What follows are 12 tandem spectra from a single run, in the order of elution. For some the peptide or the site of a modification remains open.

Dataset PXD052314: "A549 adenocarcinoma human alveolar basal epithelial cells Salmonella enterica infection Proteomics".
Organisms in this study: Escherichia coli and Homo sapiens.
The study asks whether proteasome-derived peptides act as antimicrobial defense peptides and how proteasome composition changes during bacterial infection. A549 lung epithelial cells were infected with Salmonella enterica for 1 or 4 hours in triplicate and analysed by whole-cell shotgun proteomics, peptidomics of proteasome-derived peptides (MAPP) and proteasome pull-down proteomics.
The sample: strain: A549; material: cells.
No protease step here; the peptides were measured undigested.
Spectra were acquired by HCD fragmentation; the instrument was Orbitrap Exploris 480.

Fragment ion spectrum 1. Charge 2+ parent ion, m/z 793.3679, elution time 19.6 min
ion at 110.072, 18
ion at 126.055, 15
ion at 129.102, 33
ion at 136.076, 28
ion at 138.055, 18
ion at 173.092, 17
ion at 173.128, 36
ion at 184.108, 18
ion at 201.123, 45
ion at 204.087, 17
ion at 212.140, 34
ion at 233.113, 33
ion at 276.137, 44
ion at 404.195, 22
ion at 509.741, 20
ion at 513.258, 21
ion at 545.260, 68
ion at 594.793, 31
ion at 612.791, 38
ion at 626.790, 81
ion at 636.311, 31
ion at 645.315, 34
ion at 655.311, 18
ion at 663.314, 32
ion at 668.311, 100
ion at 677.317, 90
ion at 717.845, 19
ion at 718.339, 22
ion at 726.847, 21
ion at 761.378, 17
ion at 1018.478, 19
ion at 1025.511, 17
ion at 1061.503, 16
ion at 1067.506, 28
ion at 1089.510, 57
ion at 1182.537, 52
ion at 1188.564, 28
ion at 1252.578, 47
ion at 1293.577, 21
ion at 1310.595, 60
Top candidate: M[+15.9949]KQDASRNAAYTVD (confidence 99%)
Cleavages seen: 8 of 13
Residues whose order the peaks leave open: M1-K2, A5-A9
Fragment annotation: immonium Y at 136.076; int. TV-CO at 173.128; int. TV at 201.123; b2-CH4SO+ at 212.140; y2+ at 233.113; b2+ at 276.137; b3+ at 404.195; b9++ at 509.741; b10++ at 545.260; b11++ at 626.790; b12-H2O++ at 668.311; b12++ at 677.317; b13-H2O++ at 717.845; b13-NH3++ at 718.339; b13++ at 726.847; b9+ at 1018.478; b10-CH4SO+ at 1025.511; y10+ at 1067.506; b10+ at 1089.510; y11+ at 1182.537; b11+ at 1252.578; y12-NH3+ at 1293.577; y12+ at 1310.595

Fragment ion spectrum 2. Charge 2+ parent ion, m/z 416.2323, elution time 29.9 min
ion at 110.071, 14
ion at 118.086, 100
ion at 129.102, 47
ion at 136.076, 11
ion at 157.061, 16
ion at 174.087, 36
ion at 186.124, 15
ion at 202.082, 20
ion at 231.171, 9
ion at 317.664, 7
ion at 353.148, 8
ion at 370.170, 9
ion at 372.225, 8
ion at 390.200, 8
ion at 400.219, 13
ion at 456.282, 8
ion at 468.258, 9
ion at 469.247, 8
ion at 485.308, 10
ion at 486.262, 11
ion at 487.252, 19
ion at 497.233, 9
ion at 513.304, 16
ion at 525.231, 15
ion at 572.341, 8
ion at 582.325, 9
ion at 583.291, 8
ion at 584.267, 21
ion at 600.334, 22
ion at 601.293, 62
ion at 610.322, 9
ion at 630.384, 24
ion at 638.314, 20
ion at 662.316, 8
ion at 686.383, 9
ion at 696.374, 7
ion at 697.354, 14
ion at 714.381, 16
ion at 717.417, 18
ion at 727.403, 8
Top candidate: NSGKVDIV (confidence 99%)
Cleavages seen: 5 of 7
Residues whose order the peaks leave open: G3-V5
Fragment annotation: y1+ at 118.086; a2+ at 174.087; int. GK at 186.124; b2+ at 202.082; y2+ at 231.171; b4-NH3+ at 370.170; int. SGKV at 372.225; int. GKVD at 400.219; int. KVDI at 456.282; b5-H2O+ at 468.258; b5-NH3+ at 469.247; b5+ at 486.262; b6-H2O+ at 583.291; b6-NH3+ at 584.267; b6+ at 601.293; y6+ at 630.384; a7+ at 686.383; b7-H2O+ at 696.374; b7-NH3+ at 697.354; b7+ at 714.381; y7+ at 717.417

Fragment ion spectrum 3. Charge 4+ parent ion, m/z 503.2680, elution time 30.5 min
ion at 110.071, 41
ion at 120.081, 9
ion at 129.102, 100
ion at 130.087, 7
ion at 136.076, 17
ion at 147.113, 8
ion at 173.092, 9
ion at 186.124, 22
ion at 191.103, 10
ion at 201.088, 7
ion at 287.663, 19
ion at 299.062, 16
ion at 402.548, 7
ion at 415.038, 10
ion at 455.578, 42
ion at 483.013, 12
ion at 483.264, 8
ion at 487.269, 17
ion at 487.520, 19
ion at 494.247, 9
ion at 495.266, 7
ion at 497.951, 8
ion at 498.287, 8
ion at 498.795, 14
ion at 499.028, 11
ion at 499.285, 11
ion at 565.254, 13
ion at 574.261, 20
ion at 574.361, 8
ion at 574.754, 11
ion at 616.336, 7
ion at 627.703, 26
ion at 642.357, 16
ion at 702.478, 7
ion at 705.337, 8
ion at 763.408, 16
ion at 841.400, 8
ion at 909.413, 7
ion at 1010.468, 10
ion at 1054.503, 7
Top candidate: MQKDSEKNM[+15.9949]SIKKLWK (confidence 45%); alternatively M[+15.9949]QKDSEKNMSIKKLWK (confidence 15%)
Localization is not certain.
Fragment annotation (best match): y1-H2O+ at 129.102; y1-NH3+ at 130.087; y1+ at 147.113; p-CH4SO++++ at 487.269; p-CH4SO++++ isotope at 487.520; y4+ at 574.361; y5+ at 702.478

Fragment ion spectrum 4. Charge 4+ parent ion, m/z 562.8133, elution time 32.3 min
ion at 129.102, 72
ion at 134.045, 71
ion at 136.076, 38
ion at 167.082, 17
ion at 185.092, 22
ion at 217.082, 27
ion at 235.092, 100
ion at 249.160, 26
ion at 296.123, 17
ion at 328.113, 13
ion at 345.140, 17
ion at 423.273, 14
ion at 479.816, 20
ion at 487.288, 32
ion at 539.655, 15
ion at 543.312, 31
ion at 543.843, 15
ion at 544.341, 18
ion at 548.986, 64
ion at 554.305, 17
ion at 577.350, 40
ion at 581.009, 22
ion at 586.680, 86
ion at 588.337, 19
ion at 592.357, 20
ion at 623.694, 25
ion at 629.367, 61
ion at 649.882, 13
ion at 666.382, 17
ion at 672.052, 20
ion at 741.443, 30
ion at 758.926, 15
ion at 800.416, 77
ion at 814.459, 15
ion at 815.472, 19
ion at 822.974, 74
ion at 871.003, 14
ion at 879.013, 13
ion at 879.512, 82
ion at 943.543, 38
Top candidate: KGTTVTPDKRKGLVYIQQTD (confidence 90%)
Cleavages seen: 9 of 19
Residues whose order the peaks leave open: K1-V5, P7-D8, K9-V14
Fragment annotation: y1+ at 134.045; immonium Y at 136.076; y2-H2O+ at 217.082; y2+ at 235.092; y3-H2O+ at 345.140; b5+ at 487.288; b15+++ at 548.986; y14+++ at 554.305; b16+++ at 586.680; b6+ at 588.337; b17+++ at 629.367; b18+++ at 672.052; b14++ at 741.443; b8+ at 800.416; b15-NH3++ at 814.459; b15++ at 822.974; b16-NH3++ at 871.003; b16++ at 879.512; b17++ at 943.543

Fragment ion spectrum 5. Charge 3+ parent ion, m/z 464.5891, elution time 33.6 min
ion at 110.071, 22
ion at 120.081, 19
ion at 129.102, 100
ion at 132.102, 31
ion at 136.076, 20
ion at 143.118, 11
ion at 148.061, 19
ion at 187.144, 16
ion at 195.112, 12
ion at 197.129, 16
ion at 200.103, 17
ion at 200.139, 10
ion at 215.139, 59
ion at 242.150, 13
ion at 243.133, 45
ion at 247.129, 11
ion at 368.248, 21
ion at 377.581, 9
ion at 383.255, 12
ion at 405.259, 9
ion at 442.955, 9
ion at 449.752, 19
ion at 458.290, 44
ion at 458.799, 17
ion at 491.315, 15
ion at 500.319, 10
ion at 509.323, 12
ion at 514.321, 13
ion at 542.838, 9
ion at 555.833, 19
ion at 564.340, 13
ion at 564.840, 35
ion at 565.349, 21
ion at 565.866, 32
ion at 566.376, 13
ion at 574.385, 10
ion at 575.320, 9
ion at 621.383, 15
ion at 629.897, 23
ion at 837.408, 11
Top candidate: LELAKNYNKAVE (confidence 90%)
Cleavages seen: 4 of 11
Residues whose order the peaks leave open: L1-E2, L3-K5, N6-A10
Fragment annotation: immonium Y at 136.076; y1+ at 148.061; a2+ at 215.139; b2+ at 243.133; y2+ at 247.129; y10++ at 575.320; y7+ at 837.408

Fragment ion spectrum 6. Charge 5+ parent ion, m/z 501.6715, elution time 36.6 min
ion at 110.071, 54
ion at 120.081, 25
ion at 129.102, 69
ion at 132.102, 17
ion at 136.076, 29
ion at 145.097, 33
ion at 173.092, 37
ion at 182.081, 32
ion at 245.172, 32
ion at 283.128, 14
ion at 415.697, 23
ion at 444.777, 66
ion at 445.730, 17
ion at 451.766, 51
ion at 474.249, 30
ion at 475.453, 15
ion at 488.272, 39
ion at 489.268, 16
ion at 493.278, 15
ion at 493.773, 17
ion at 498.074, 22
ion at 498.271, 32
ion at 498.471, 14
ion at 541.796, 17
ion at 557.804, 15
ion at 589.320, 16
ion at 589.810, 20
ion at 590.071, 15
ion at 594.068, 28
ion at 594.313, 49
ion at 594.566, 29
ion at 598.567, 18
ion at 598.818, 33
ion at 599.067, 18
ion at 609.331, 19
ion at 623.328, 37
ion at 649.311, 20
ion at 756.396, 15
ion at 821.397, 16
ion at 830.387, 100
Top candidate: NARERIVGWYHTGPKLHKNDI (confidence 90%)
Cleavages seen: 5 of 20
Residues whose order the peaks leave open: N1-W9, H11-K15, L16-H17, K18-D20
Fragment annotation: immonium H at 110.071; y1+ at 132.102; immonium Y at 136.076; y4+ at 489.268; p-H2O^5 at 498.074; p-NH3^5 at 498.271; p-NH3^5 isotope at 498.471; b9++ at 541.796; b15+++ at 589.320; b5-H2O+ at 609.331; b10++ at 623.328

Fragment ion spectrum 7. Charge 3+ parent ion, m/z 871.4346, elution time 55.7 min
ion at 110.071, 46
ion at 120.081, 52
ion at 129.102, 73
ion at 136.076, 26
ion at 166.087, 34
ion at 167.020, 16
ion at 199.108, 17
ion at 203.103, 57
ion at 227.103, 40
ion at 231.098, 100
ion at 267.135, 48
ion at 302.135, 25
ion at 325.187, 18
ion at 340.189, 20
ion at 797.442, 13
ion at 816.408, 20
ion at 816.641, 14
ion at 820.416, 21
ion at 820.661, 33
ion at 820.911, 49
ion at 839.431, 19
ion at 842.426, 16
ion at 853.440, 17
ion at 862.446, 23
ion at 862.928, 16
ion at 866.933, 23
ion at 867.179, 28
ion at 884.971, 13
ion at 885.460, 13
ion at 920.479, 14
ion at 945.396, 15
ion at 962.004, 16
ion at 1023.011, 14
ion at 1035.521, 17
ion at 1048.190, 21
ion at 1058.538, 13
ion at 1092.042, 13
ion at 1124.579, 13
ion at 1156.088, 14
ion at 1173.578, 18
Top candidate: TEAPLNPKANREKMTQIM[+15.9949]FETF (confidence 80%); alternatively TEAPLNPKANREKM[+15.9949]TQIMFETF (confidence 10%)
Localization is not certain.
Fragment annotation (best match): immonium F at 120.081; y1+ at 166.087; a2+ at 203.103; b2+ at 231.098; y2+ at 267.135; b3+ at 302.135; int. PLN at 325.187; b17++ at 962.004; b18++ at 1035.521; y19++ at 1156.088; b20++ at 1173.578

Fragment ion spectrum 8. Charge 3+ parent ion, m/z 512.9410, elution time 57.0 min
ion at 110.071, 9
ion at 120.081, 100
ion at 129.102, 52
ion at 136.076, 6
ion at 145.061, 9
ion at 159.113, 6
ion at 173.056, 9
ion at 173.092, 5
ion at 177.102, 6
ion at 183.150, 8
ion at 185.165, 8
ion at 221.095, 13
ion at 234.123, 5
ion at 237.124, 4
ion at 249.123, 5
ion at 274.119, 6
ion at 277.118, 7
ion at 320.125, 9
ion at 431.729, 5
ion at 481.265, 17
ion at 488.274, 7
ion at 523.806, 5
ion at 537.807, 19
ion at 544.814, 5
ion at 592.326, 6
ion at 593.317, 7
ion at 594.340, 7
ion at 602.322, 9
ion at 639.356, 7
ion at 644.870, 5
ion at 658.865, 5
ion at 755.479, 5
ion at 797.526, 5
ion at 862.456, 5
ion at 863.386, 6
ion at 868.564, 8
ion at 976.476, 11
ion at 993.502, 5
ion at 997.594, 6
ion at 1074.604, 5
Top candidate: DGFEATKNIKVIMA (confidence 90%)
Cleavages seen: 6 of 13
Residues whose order the peaks leave open: D1-G2, E4-N8, K10-V11, M13-A14
Fragment annotation: immonium F at 120.081; a2+ at 145.061; b2+ at 173.056; int. AT at 173.092; y2+ at 221.095; int. FE-CO at 249.123; int. FE at 277.118; b3+ at 320.125; b11-H2O++ at 593.317; b11++ at 602.322; b12++ at 658.865; b8+ at 863.386; b9+ at 976.476

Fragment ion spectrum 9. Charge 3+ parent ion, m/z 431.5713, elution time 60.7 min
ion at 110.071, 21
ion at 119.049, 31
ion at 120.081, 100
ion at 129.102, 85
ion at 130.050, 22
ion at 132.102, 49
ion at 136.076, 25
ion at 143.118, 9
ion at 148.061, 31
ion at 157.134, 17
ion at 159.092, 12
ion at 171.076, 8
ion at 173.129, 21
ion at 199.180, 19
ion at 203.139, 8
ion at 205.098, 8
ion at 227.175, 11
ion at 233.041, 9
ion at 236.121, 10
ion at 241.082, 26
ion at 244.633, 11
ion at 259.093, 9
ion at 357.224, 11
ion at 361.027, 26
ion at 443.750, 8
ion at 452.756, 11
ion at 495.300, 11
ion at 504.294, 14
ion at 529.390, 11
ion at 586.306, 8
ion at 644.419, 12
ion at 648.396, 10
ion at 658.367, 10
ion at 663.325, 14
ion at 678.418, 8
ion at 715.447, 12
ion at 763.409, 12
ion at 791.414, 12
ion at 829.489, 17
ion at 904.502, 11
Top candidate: KNSWFKILQE (confidence 90%)
Cleavages seen: 4 of 9
Residues whose order the peaks leave open: K1-F5, L8-Q9
Fragment annotation: immonium F at 120.081; y1-H2O+ at 130.050; y1+ at 148.061; immonium W at 159.092; y2-NH3+ at 259.093; b7-H2O++ at 443.750; b7++ at 452.756; b5+ at 663.325; b6+ at 791.414; b7+ at 904.502

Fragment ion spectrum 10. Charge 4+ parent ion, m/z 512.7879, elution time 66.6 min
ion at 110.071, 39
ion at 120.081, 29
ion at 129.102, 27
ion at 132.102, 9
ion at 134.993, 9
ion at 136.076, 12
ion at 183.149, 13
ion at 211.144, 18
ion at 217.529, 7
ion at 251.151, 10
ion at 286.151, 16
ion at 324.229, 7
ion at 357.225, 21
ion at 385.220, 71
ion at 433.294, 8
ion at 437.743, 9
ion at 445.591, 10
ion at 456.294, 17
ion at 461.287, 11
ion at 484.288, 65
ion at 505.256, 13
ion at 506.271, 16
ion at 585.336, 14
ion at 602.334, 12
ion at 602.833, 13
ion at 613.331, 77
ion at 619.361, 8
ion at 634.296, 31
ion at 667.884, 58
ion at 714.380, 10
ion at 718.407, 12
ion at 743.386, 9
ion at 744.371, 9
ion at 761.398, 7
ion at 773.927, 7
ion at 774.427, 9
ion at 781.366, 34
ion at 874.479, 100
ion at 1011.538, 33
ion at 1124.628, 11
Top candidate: REVVETPLLHPERFVNL (confidence 99%)
Cleavages seen: 10 of 16
Residues whose order the peaks leave open: R1-E2, P11-N16
Fragment annotation: immonium H at 110.071; immonium F at 120.081; y1+ at 132.102; int. PL-CO at 183.149; int. PL at 211.144; int. LH at 251.151; b2+ at 286.151; int. PLL at 324.229; a3+ at 357.225; b3+ at 385.220; y7++ at 437.743; y11+++ at 445.591; a4+ at 456.294; int. PLLH at 461.287; b4+ at 484.288; y8++ at 506.271; a5+ at 585.336; b5+ at 613.331; y10++ at 619.361; y11++ at 667.884; b6+ at 714.380; y12++ at 718.407; int. PERFVN at 743.386; y13-H2O++ at 773.927; y13-H2O++ isotope at 774.427; y7+ at 874.479; y8+ at 1011.538; y9+ at 1124.628

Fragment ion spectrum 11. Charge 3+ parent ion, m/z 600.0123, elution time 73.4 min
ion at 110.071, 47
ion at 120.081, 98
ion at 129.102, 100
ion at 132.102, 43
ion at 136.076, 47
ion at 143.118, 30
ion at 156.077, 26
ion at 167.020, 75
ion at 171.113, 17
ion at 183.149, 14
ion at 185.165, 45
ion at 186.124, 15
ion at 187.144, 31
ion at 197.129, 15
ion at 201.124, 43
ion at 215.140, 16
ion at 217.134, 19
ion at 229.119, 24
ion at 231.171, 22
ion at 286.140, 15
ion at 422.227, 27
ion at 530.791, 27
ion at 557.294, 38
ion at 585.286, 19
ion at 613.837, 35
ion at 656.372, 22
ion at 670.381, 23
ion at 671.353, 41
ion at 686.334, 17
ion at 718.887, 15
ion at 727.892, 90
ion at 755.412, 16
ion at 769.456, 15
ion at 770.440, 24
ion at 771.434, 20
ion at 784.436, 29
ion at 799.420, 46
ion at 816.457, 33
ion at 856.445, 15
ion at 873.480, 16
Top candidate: ARGHYTIGKEIIDLVL (confidence 99%)
Cleavages seen: 11 of 15
Residues whose order the peaks leave open: A1-H4, K9-E10
Fragment annotation: immonium H at 110.071; y1+ at 132.102; immonium Y at 136.076; y2+ at 231.171; b4+ at 422.227; b10++ at 557.294; b5+ at 585.286; b11++ at 613.837; b12++ at 670.381; b6+ at 686.334; b13-H2O++ at 718.887; b13++ at 727.892; b14++ at 784.436; b7+ at 799.420; b8+ at 856.445

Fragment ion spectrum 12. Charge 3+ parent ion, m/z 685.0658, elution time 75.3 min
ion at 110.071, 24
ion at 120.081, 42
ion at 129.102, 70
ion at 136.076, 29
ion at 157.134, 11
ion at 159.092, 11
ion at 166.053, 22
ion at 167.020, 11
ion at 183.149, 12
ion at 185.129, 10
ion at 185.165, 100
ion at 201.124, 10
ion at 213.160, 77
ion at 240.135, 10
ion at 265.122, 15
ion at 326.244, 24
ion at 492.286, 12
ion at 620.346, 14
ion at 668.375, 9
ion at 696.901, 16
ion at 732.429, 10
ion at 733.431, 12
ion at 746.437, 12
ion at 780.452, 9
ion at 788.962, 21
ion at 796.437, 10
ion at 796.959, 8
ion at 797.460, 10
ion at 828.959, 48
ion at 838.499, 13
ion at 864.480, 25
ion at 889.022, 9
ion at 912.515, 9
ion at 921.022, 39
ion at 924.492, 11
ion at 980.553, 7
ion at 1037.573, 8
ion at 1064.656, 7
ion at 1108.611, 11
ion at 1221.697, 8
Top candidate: LVLAPTRELAQQIQKVVM[+15.9949] (confidence 99%)
Cleavages seen: 9 of 17
Residues whose order the peaks leave open: L1-V2, P5-A10, K15-V16
Fragment annotation: int. LA-CO at 157.134; y1+ at 166.053; int. LA at 185.129; a2+ at 185.165; y2-CH4SO+ at 201.124; b2+ at 213.160; y2+ at 265.122; b3+ at 326.244; y4+ at 492.286; y5+ at 620.346; int. PTRELA at 668.375; y6+ at 733.431; y14-CH4SO++ at 796.959; y14-CH4SO++ isotope at 797.460; y14++ at 828.959; y15++ at 864.480; y16-CH4SO++ at 889.022; y16-NH3++ at 912.515; y16++ at 921.022; b10+ at 1064.656